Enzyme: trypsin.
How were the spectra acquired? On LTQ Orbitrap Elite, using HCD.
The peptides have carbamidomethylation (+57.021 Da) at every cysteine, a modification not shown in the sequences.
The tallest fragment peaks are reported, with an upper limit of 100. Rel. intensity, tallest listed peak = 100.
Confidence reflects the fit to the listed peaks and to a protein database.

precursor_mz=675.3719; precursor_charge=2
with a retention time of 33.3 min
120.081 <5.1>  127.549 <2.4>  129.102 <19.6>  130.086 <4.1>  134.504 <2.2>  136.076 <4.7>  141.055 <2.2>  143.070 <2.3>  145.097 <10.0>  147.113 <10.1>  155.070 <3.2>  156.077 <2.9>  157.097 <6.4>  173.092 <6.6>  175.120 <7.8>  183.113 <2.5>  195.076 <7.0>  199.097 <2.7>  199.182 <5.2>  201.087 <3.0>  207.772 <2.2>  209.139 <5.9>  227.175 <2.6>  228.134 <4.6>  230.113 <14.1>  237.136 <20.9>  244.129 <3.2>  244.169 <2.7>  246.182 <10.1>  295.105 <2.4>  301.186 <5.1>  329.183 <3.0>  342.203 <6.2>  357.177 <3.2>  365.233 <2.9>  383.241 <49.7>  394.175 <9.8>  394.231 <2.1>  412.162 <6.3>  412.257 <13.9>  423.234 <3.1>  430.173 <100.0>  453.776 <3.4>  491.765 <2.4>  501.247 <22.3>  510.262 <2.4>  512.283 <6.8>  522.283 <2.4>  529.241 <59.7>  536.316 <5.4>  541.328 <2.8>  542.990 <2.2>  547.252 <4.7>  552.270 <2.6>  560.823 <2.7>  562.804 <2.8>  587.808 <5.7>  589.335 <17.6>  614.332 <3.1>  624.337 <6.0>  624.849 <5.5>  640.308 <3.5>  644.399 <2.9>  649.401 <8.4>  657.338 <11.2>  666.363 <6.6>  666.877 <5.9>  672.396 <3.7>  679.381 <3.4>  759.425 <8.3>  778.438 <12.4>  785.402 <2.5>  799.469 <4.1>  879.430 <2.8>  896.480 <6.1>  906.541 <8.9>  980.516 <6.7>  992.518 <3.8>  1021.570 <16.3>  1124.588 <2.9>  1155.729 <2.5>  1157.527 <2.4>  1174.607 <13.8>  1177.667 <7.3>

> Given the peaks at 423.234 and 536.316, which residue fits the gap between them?
The two peaks differ by 113.082; this matches leucine or isoleucine (L/I), residue mass 113.084.

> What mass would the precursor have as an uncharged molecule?
1348.729 Da, obtained as 2 × (m/z − 1.00728).

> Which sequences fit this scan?
TAGVDKEILTFR [99%]

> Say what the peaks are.
120.081 immonium F, 145.097 a2+, 173.092 b2+, 175.120 y1+, 228.134 int. AGV, 230.113 b3+, 301.186 a4+, 329.183 b4+, 423.234 y3+, 453.776 y7++, 536.316 y4+, 560.823 y9++, 589.335 y10++, 624.849 y11++, 649.401 y5+, 666.363 precursor-H2O++, 778.438 y6+, 906.541 y7+, 1021.570 y8+, 1177.667 y10+